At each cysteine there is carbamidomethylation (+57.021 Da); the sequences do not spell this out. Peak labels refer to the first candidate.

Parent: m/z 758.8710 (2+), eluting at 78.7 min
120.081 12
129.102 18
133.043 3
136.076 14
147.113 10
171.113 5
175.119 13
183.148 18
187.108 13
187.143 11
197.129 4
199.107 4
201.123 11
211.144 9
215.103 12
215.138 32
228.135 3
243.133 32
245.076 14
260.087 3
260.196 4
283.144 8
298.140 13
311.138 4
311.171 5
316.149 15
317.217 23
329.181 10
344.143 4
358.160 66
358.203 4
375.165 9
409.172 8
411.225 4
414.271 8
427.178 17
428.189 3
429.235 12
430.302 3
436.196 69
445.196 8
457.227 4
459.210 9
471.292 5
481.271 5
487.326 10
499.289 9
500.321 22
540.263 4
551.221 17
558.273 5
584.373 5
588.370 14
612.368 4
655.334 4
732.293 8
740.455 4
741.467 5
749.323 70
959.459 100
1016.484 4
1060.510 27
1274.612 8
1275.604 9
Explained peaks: nothing assigned
Candidates, best first: no peptide assigned
Measured neutral mass: 1515.727 Da

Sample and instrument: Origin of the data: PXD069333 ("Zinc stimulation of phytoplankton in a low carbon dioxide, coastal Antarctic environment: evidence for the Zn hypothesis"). The sample: organism: marine phytoplankton community (marine metagenome); material: seawater particulate biomass on GFF filter; setting: coastal Antarctic surface ocean, shipboard incubation; treatment: iron. Enzymatic digestion was performed using trypsin. The data come from Orbitrap Fusion.